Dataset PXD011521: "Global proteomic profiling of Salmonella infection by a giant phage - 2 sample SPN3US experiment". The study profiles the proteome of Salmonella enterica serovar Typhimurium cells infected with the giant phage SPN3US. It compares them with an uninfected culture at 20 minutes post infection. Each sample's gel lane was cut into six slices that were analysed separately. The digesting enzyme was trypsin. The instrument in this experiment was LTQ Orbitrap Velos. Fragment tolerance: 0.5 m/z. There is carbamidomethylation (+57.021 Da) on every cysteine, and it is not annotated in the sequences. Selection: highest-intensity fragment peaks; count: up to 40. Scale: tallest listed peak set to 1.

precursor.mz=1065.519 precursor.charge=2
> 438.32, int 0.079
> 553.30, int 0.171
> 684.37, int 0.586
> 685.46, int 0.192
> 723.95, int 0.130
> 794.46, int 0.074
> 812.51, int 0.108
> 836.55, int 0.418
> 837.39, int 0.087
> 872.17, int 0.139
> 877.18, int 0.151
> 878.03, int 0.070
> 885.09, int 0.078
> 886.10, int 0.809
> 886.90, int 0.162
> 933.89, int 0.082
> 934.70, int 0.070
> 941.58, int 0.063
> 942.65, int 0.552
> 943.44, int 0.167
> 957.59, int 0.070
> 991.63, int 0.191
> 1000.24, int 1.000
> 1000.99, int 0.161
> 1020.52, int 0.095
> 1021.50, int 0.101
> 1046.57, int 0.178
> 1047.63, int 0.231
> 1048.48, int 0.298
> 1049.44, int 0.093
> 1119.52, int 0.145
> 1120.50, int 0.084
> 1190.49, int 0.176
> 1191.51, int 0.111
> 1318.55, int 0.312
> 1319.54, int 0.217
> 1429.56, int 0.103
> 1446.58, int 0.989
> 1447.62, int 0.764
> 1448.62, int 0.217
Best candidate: unidentified
Measured neutral mass: 2129.023 Da